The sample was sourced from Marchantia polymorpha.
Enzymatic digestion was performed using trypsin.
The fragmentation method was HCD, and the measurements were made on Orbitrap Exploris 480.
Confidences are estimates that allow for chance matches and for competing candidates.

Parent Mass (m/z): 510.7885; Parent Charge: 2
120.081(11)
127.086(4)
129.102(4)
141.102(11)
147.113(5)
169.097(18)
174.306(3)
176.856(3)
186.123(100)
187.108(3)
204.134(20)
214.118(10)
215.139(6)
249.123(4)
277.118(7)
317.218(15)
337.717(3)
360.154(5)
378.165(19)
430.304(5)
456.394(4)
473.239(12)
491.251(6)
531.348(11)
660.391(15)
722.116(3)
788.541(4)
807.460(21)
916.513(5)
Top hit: NVFETLIGK
Chance of being right: 99%
Mods: none
Chemical formula: C47H77N11O14
Monoisotopic mass: 1019.5651 Da
Share of listed intensity explained: 79%
Measured neutral mass: 1019.562 Da
Peptide ends: one end was not made by the enzyme
Annotation:
immonium F: 120.08
y1-H2O: 129.10
y1: 147.11
a2: 186.12
y2-NH3: 187.11
y2: 204.13
b2: 214.12
internal-TL: 215.14
internal-FE-CO: 249.12
internal-FE: 277.12
y3: 317.22
internal-FET-H2O: 360.15
internal-FET: 378.17
y4: 430.30
internal-FETL: 491.25
y5: 531.35
y6: 660.39
y7: 807.46